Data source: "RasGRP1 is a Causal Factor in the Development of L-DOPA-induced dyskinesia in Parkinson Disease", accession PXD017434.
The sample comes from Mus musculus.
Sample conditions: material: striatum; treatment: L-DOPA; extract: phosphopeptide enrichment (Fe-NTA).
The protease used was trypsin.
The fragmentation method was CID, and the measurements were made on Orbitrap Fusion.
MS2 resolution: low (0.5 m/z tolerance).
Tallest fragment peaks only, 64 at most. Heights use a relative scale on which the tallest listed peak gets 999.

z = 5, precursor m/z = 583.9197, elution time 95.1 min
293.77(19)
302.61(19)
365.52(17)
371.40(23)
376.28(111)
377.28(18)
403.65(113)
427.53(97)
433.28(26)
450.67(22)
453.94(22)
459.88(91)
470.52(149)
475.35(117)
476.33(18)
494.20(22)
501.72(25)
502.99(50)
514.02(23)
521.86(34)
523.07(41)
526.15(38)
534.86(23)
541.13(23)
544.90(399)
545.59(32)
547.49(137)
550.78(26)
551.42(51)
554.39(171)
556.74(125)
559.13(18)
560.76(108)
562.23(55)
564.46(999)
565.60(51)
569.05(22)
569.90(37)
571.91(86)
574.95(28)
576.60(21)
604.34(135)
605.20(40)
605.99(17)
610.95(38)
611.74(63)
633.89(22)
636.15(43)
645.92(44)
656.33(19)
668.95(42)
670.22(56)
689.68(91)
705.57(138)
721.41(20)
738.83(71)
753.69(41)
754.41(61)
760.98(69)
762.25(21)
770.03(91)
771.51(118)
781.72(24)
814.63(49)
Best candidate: [TMT6plex]-SPAEAK[TMT6plex]S[Phospho]PAEAK[TMT6plex]S[Phospho]PIEVK[TMT6plex]
Est. probability: 70%
Also possible: [TMT6plex]-S[Phospho]PAEAK[TMT6plex]SPAEAK[TMT6plex]S[Phospho]PIEVK[TMT6plex], 30%
Localization is not certain.
Protein: Neurofilament heavy polypeptide (Nefh, P19246); Residues: 751-768; Taxon: Mus musculus; Precursor neutral mass: 2914.562 Da
Marked peaks under the best match:
376.28	y1
475.35	y2
604.34	y3
770.03	y9^2
689.68	b9^2
771.51	b15^3
556.74	b7-H3PO4^2
564.46	parent-H3PO4^5
377.28	y1+i
476.33	y2+i
605.20	y3+i